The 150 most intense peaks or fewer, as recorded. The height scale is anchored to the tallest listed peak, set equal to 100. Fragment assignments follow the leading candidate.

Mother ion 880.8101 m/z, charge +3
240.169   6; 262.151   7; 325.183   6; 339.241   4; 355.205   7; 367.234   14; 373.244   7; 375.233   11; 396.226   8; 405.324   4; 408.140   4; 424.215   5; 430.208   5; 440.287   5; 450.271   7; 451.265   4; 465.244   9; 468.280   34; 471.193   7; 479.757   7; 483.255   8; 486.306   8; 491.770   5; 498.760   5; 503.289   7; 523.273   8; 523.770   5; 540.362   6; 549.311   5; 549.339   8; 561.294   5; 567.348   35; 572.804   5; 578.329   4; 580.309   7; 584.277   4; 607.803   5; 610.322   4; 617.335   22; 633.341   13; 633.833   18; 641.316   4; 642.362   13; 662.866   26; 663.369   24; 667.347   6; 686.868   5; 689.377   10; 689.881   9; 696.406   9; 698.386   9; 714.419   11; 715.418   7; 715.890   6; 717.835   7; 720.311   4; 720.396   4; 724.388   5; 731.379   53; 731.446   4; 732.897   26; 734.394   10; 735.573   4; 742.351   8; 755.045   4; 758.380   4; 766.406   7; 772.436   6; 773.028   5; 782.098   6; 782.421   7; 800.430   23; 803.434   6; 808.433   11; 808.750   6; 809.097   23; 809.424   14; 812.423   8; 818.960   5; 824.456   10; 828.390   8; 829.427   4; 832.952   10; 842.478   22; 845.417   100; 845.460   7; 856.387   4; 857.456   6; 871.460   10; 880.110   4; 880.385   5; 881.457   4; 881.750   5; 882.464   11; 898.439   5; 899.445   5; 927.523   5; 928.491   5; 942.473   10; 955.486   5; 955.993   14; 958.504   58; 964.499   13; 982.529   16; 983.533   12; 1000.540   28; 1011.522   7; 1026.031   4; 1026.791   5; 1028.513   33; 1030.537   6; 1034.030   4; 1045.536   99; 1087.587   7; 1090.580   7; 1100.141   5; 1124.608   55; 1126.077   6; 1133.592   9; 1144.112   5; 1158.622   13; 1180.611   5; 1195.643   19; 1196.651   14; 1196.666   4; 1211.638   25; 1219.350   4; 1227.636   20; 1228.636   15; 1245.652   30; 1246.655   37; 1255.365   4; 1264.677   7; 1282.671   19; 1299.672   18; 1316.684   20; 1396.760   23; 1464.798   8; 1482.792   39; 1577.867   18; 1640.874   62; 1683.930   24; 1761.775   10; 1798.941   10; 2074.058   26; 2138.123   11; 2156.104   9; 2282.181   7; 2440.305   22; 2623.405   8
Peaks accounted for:
mz,ion
262.151,y2 +SR
375.233,y3 +L
503.289,y4 +Q
617.335,y5 +N
731.379,y6 +N
845.417,y7 +N
958.504,y8 +L
479.757,y8++
1045.536,y9 +S
523.273,y9++
1158.622,y10 +L
1245.652,y11 +S
1316.684,y12 +A
1640.874,y15 +PNL
871.460,y16++ +T
1798.941,y17 +G
2074.058,y19 +FQ
2440.305,y23
468.280,b5
567.348,b6 +V
714.419,b7 +F
842.478,b8 +Q
1000.540,b10 +GT
1211.638,b12 +PN
1482.792,b15 +LAS
2138.123,b21
828.390,y7-NH3
1028.513,y9-NH3
1227.636,y11-H2O
1299.672,y12-NH3
812.423,y15-NH3++
955.486,y18-NH3++
2156.104,y20-NH3
450.271,b5-H2O
549.339,b6-H2O
696.406,b7-H2O
824.456,b8-H2O
882.464,b9-NH3
982.529,b10-H2O
1464.798,b15-H2O
1577.867,b16-H2O
440.287,a5
325.183,int(PNL)
367.234,int(PGIV)
396.226,int(PNLA)
471.193,int(NNNQ)
483.255,int(PNLAS)
642.362,int(PGIVFQ)
523.770,y9++ iso1
715.418,b7 iso1
983.533,b10-H2O iso1
1228.636,y11-H2O iso1
1246.655,y11 iso1
Candidate: SLPGIVFQGTPNLASLSLNNNQLSR - confident
Elemental formula: C115H190N34O37
Calculated mass: 2639.4031 Da
Precursor error: +2.0 ppm
Share of listed intensity explained: 57%
Observed mass: 2639.408 Da
Order taken from the database: S1-L2, P3-I5, P11-N12, S24-R25

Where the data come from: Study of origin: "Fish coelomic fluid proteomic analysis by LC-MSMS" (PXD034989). The proteins had been digested by trypsin. Instrument for these spectra: timsTOF Pro.